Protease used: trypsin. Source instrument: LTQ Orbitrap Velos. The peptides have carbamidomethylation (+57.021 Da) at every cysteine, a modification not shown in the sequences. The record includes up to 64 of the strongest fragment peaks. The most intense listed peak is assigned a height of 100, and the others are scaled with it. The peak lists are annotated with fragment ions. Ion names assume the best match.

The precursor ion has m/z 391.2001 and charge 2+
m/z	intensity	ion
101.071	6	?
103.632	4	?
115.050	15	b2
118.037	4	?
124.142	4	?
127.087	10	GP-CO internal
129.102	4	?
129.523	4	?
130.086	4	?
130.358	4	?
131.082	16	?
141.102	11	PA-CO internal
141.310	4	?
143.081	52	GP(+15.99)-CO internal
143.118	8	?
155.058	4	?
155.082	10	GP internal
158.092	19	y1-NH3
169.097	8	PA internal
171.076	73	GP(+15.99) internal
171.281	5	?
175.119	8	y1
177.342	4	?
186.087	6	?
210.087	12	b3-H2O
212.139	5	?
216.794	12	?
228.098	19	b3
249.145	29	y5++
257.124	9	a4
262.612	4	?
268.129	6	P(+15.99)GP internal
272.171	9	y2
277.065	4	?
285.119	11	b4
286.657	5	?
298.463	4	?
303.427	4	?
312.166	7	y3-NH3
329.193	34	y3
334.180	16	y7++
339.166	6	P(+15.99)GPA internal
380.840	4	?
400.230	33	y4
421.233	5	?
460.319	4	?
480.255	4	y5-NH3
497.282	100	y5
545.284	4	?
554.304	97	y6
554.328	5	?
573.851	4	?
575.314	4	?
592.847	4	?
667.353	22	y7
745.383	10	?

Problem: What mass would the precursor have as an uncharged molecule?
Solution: Take the m/z, subtract 1.00728, multiply what remains by 2, and you get 780.386 Da.

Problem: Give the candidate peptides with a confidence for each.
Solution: GGP(+15.99)GPAGPR
Chance of being right: 90%
Lower-ranked matches: none in contention

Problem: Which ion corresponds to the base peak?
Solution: At m/z 497.282: y5, corresponding to the last 5 residues (PAGPR), charge 1+.

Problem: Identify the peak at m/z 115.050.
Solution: At m/z 115.050: b2, corresponding to the first 2 residues (GG), charge 1+.

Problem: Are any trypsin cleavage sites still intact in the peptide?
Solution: None were missed.